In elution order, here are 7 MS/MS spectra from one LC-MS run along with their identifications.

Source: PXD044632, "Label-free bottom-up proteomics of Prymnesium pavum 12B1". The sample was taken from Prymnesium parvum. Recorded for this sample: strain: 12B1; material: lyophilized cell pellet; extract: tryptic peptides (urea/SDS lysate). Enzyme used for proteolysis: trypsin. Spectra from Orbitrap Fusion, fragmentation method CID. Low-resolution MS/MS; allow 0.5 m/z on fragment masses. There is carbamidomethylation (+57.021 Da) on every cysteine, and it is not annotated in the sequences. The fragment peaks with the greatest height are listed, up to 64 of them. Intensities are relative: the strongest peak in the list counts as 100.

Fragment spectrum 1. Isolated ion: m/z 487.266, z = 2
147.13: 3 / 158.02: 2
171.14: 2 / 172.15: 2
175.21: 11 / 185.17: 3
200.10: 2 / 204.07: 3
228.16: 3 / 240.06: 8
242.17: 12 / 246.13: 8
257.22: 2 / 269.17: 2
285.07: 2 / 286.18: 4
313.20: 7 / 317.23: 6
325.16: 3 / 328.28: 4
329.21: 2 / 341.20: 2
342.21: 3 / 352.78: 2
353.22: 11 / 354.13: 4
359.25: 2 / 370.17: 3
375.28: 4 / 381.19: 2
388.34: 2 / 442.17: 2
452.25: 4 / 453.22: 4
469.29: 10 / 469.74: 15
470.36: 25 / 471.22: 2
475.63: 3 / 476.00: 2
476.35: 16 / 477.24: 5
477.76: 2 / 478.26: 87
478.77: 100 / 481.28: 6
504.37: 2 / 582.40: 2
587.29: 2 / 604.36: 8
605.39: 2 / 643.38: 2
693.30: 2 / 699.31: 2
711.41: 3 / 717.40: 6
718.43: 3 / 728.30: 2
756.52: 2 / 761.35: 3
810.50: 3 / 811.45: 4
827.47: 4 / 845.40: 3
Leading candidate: QQLQTEVK [99%]
PTMs: none; Calculated mass: 972.5240 Da; Source protein: cGMP-dependent protein kinase (AB1Y20_023528, A0AB34JF10); Organism: Prymnesium parvum
Ions assigned:
parent-H2O++: 478.26
a4: 470.36
y4: 476.35
b3-NH3: 353.22
b2-NH3: 240.06
y5: 604.36
y2: 246.13
y6: 717.40
b4-NH3: 481.28
y4 isotope: 477.24
y3: 375.28
b7-NH3: 810.50
y6 isotope: 718.43
b3: 370.17
y1: 147.13
b6-NH3: 711.41
a3: 342.21
y2-H2O: 228.16
b2: 257.22
b5-NH3: 582.40
y5 isotope: 605.39

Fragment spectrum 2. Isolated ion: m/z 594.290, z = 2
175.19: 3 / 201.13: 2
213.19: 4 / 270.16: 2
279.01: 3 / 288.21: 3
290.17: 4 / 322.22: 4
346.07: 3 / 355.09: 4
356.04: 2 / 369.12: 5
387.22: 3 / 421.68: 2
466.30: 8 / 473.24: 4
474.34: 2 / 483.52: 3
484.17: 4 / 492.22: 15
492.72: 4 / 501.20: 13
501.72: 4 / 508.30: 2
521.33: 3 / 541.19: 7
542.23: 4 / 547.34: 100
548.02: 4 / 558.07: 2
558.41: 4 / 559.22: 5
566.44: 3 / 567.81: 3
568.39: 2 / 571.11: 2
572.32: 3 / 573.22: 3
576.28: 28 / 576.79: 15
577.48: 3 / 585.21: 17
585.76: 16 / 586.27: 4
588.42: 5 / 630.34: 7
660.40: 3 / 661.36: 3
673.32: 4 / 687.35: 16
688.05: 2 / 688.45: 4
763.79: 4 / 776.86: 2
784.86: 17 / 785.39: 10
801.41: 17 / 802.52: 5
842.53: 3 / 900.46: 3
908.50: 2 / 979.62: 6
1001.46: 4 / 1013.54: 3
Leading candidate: VSTVNGPGWDR [99%]
PTMs: none; Calculated mass: 1186.5731 Da; Source protein: Uncharacterized protein (AB1Y20_009087, A0AB34K3Y9); Organism: Prymnesium parvum
Ions assigned:
y7: 801.41
parent-H2O++: 585.21
y6: 687.35
y9-H2O++: 492.22
b5: 501.20
y5: 630.34
b6-NH3: 541.19
y7 isotope: 802.52
b4-H2O: 369.12
b5-NH3: 484.17
y2: 290.17
y9: 1001.46
b6: 558.41
b10: 1013.54
b3: 288.21
b4: 387.22
y8: 900.46
y1: 175.19
b3-H2O: 270.16

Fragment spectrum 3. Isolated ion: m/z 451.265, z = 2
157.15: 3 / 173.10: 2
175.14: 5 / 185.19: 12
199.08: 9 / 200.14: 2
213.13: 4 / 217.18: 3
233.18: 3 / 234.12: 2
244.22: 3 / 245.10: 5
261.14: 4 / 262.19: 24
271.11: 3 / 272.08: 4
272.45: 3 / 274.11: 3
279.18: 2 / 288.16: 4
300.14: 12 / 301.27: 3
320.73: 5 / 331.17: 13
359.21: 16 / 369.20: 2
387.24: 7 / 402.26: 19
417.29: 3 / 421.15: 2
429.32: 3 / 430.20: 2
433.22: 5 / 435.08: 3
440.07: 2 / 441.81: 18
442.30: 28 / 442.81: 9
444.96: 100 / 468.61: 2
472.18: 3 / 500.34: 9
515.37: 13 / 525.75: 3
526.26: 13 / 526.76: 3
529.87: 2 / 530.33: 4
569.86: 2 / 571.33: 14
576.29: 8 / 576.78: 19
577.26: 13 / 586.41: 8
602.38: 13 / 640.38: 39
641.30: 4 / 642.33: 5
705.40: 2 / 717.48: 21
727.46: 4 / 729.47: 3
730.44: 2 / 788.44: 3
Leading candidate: LAMALAGVR [99%]
PTMs: none; Calculated mass: 900.5215 Da
Ions assigned:
parent-H2O++: 442.30
y7: 717.48
y4: 402.26
y7++ or a4: 359.21
b6: 571.33
y3: 331.17
y5: 515.37
b2: 185.19
b5: 500.34
y6: 586.41
b4: 387.24
y1: 175.14
a3: 288.16
b8: 727.46
y8: 788.44
b4-H2O: 369.20

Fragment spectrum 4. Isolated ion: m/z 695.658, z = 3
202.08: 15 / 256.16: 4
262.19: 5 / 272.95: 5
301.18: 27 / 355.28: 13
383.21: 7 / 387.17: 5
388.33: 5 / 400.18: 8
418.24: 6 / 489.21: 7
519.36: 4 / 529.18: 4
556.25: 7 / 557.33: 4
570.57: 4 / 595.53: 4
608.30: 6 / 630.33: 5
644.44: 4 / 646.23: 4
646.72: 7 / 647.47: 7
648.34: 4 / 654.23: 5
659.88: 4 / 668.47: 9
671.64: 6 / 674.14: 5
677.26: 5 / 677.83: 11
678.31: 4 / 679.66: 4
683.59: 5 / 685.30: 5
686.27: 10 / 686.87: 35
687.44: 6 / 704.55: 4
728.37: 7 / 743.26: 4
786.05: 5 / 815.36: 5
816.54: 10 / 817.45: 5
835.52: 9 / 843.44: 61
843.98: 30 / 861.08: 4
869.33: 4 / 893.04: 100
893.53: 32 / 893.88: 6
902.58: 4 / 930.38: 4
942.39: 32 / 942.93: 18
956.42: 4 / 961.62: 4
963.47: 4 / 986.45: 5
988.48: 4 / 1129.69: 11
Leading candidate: SNVVDDMVNSNSIM(ox)YKPR [85%]; else SNVVDDM(ox)VNSNSIMYKPR [5%]
PTMs: oxidation on M14; Calculated mass: 2083.9667 Da; Source protein: inositol-3-phosphate synthase (AB1Y20_023734, A0AB34JEP3); Organism: Prymnesium parvum
Ions assigned, taking the likeliest candidate:
y15++: 893.04
y14++ or b15++: 843.44
y16++: 942.39
b3: 301.18
b2: 202.08
y3 or b4: 400.18
y9++: 556.25
y12++: 728.37
y13++: 786.05
b6: 630.33
b7-H2O: 743.26

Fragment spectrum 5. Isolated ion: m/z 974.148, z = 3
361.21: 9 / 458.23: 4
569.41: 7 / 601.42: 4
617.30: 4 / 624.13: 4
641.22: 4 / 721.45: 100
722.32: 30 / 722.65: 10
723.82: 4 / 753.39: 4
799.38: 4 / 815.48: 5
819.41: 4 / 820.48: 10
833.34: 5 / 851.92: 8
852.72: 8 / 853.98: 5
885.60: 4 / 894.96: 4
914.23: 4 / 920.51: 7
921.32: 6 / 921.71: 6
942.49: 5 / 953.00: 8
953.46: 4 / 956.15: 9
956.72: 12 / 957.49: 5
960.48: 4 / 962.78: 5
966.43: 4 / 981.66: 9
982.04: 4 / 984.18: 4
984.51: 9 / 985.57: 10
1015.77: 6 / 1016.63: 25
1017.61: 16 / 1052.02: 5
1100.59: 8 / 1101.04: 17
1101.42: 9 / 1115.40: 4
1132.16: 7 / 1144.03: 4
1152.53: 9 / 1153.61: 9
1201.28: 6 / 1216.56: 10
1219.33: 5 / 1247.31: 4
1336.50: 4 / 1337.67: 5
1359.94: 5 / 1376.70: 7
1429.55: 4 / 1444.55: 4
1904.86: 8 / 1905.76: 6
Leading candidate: LTPEQPCSAPAPSPEAAEAPVVPPPPTGR [90%]
PTMs: only the fixed ones; Calculated mass: 2919.4437 Da; Source protein: Uncharacterized protein (AB1Y20_008757, A0AB34IU49); Organism: Prymnesium parvum
Ions assigned:
y7: 721.45
y7 isotope: 722.32
y10: 1016.63
y10 isotope: 1017.61
y8: 820.48
y12: 1216.56
y7++: 361.21
b11: 1152.53
b9: 984.51
b19: 1904.86
b22++: 1100.59
b19++: 953.00
b5: 569.41
y19++: 920.51
b19 isotope: 1905.76
b9-H2O: 966.43

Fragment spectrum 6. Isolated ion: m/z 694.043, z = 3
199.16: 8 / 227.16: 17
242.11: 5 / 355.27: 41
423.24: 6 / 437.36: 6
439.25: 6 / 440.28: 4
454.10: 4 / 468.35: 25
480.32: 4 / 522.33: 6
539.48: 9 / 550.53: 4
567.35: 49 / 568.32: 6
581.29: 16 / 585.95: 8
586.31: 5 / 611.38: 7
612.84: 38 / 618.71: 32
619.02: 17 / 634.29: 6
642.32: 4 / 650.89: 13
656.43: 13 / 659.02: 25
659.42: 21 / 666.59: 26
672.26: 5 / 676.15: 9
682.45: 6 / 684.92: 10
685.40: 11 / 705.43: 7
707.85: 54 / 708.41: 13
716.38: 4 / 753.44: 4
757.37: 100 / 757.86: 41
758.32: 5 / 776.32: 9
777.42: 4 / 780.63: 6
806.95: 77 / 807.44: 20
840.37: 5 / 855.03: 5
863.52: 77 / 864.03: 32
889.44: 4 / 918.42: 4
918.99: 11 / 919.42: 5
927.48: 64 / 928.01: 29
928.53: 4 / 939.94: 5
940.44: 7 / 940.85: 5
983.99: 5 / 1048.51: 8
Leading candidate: ILQLVVNPEDEGKLNAEAK [90%]
PTMs: none; Calculated mass: 2079.1212 Da; Source protein: Vacuolar import/degradation Vid27 C-terminal domain-containing protein (AB1Y20_023467, A0AB34JGH0); Organism: Prymnesium parvum
Ions assigned:
y14++: 757.37
y16++: 863.52
y15++: 806.95
y17++: 927.48
y13++: 707.85
b5: 567.35
b3: 355.27
y17+++: 618.71
b6: 666.59
b4: 468.35
b2: 227.16
y18+++: 656.43
y12++: 650.89
a5: 539.48
a2: 199.16
b7: 780.63
b5 isotope: 568.32
y18++: 983.99
y9++: 480.32

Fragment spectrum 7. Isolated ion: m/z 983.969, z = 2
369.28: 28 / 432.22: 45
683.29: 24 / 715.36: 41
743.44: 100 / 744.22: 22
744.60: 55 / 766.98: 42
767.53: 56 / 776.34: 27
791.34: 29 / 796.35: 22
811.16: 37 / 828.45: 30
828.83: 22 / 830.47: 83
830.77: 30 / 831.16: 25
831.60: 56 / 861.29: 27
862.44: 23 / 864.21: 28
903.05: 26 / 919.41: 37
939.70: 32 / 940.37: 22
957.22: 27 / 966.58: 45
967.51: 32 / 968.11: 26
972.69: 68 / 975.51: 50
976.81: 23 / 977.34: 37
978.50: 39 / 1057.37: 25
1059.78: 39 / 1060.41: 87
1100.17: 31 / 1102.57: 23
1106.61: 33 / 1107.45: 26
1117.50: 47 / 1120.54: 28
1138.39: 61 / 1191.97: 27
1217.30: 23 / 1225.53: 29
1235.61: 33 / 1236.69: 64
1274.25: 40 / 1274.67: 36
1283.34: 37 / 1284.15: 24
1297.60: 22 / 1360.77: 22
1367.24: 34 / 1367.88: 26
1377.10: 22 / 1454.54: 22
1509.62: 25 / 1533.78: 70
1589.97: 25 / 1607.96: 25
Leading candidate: AEFSPSLEEFSPTIAGER [90%]
PTMs: none; Calculated mass: 1965.9320 Da; Source protein: Cation efflux protein transmembrane domain-containing protein (AB1Y20_011675, A0AB34IK33); Organism: Prymnesium parvum
Ions assigned:
y7: 743.44
y8: 830.47
y4: 432.22
y14++: 766.98
y9: 977.34
y10: 1106.61
y11: 1235.61
b8: 861.29
y10 isotope: 1107.45